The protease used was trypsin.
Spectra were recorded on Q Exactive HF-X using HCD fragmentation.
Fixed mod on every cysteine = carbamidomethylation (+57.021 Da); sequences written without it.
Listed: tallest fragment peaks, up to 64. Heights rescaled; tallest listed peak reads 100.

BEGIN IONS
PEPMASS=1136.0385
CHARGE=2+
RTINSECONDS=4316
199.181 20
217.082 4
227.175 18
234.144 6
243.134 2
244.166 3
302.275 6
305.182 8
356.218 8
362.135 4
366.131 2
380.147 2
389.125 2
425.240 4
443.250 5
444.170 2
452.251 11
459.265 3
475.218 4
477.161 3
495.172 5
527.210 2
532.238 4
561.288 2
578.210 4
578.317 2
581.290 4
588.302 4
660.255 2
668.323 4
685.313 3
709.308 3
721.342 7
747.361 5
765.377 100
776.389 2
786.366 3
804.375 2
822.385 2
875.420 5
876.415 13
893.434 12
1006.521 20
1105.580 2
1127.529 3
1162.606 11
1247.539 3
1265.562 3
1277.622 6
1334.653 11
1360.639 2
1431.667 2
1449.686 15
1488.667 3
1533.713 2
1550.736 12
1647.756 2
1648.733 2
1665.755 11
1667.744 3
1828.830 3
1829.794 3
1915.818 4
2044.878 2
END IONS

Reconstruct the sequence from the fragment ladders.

Precursor m/z = 1136.0385, charge = 2+, neutral mass = 2270.062 Da.

y series (read from the C-terminus; start 19.018, water plus a proton):
y2 234.144: +215.126 = tentatively K + S, order unknown
y3 305.182: +71.038 = A
y4 452.251: +147.069 = F
y5 581.290: +129.039 = E
y6 668.323: +87.033 = S
y7 765.377: +97.054 = P
y8 893.434: +128.057 = Q
y9 1006.521: +113.087 = L/I
y10 1105.580: +99.059 = V
y11 1162.606: +57.026 = G
y12 1277.622: +115.016 = D
y13 1334.653: +57.031 = G
y14 1449.686: +115.033 = possibly D
y15 1550.736: +101.050 = T
y16 1665.755: +115.019 = D
y17 1828.830: +163.075 = Y
From the final y ion to the whole peptide (MH+): 442.24 = an open gap

The b-ion series, read from the N-terminus, with a start of 1.007 (one proton):
b2 227.175: +226.168 = possibly L/I + L/I
b3 356.218: +129.043 = E
b4 443.250: +87.032 = S
b6 721.342: +278.092 = tentatively D + Y, or F + M, or M + M(+15.99), order unknown
b7 822.385: +101.043 = T
b? 1265.562: +443.177 = an open gap

That gives (226.168 Da)ESYDT(115.033 Da)GDGVLQPSEFA(215.126 Da); these steps do not settle the rest. Each L may be isoleucine.

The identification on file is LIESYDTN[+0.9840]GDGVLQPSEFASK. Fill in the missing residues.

226.168 = LI (calculated 226.168)
115.033 = N[+0.9840] (calculated 115.027)
215.126 = SK (calculated 215.127)
Total: 2270.059 Da calculated, 2270.062 Da from the precursor.

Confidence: confident, 99%
Fragment ions:
y2 +SK: 234.144
y3 +A: 305.182
y4 +F: 452.251
y5 +E: 581.290
y6 +S: 668.323
y7 +P: 765.377
y8 +Q: 893.434
y9 +L: 1006.521
y10 +V: 1105.580
y11 +G: 1162.606
y12 +D: 1277.622
y13 +G: 1334.653
y14 +N[+0.9840]: 1449.686
y15 +T: 1550.736
y16 +D: 1665.755
y17 +Y: 1828.830
y19 +ES: 2044.878
b2 +LI: 227.175
b3 +E: 356.218
b4 +S: 443.250
b6 +YD: 721.342
b7 +T: 822.385
b12: 1265.562
y7-H2O: 747.361
y8-H2O: 875.420
y8-NH3: 876.415
y14-H2O: 1431.667
y15-NH3: 1533.713
y16-H2O: 1647.756
y16-NH3: 1648.733
b4-H2O: 425.240
b5-H2O: 588.302
b7-H2O: 804.375
b12-H2O: 1247.539
b13-H2O: 1360.639
b14-H2O: 1488.667
a2: 199.181
parent-NH3++: 1127.529
internal-ES: 217.082
internal-IE: 243.134
internal-ESY-H2O: 362.135
internal-SYD: 366.131
internal-ESY: 380.147
internal-ESYD: 495.172
internal-PSEFA: 532.238